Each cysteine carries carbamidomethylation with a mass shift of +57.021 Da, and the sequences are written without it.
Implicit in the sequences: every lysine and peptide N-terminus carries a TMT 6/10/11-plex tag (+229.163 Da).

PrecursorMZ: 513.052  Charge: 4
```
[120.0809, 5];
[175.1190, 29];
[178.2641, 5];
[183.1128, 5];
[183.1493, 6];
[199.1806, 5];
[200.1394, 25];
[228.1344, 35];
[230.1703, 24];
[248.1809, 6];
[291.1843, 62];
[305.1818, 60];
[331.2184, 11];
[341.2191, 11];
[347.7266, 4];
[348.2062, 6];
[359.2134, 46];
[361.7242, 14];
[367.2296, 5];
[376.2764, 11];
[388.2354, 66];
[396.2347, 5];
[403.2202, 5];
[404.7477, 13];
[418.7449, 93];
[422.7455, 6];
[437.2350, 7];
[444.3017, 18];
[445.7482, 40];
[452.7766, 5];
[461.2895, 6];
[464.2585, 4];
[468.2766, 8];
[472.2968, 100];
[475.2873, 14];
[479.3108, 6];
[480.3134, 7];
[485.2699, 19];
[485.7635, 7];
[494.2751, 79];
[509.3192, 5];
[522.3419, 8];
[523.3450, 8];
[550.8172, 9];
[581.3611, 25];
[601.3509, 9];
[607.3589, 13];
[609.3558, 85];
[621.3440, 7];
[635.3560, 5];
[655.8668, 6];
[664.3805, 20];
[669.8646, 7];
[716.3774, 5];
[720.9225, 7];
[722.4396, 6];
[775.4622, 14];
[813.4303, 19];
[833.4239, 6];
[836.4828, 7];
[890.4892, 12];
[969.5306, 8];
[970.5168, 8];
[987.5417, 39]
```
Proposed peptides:
#1 ELHINLIPN[Deamidated]KQDR - moderate, 70%
#2 ELHINIIPN[Deamidated]KQDR - very low, 30%
Mass alone cannot separate the I and L versions.
Explained peaks for the first candidate: 175.1190 y(1)+; 200.1394 int IN-CO; 228.1344 int IN; 230.1703 cleaved tag; 305.1818 b(3)++; 331.2184 a(1)+; 341.2191 int INL; 359.2134 b(1)+; 361.7242 b(4)++; 388.2354 y(4)++; 418.7449 b(5)++; 437.2350 y(5)-NH3++; 444.3017 a(2)+; 445.7482 y(5)++; 472.2968 b(2)+; 475.2873 b(6)++; 485.2699 y(6)-H2O++; 485.7635 y(6)-NH3++; 494.2751 y(6)++; 550.8172 y(7)++; 581.3611 a(3)+; 601.3509 int N[Deamidated]KQ; 607.3589 y(8)++; 609.3558 b(3)+; 655.8668 y(9)-NH3++; 664.3805 y(9)++; 716.3774 int N[Deamidated]KQD; 720.9225 y(10)++; 722.4396 b(4)+; 775.4622 y(4)+; 813.4303 int PN[Deamidated]KQD; 836.4828 b(5)+; 890.4892 y(5)+; 969.5306 y(6)-H2O+; 970.5168 y(6)-NH3+; 987.5417 y(6)+

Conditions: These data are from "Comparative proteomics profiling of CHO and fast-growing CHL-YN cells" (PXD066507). Biological source: Cricetulus griseus. Conditions of this sample: tmt channels: CHO-K1-IgG cells, CHL-YN-IgG cells, lung tissue (triplicates); fraction: 12. The protease here was trypsin. Instrument: Orbitrap Fusion Lumos; fragmentation: HCD.